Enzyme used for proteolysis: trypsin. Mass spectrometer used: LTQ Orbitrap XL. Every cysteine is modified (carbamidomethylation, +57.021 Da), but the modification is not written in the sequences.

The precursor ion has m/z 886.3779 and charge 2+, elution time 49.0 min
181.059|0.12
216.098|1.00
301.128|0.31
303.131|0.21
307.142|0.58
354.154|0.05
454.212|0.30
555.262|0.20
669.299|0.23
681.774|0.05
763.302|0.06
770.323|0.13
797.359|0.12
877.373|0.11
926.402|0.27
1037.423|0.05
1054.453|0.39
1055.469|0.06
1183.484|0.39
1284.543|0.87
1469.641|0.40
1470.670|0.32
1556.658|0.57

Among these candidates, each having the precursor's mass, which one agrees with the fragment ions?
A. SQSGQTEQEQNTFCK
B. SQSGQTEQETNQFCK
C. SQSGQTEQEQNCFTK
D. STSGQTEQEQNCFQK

A fits best.

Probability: 99%
Fragment assignments: 216.098: b(2); 1284.543: y(10); 307.142: y(2); 1556.658: y(13); 1469.641: y(12); 1054.453: y(8); 1183.484: y(9); 454.212: y(3); 926.402: y(7); 669.299: y(5); 303.131: b(3); 555.262: y(4); 770.323: y(13)-NH3^2; 797.359: y(6); 877.373: precursor-H2O^2; 1037.423: y(8)-NH3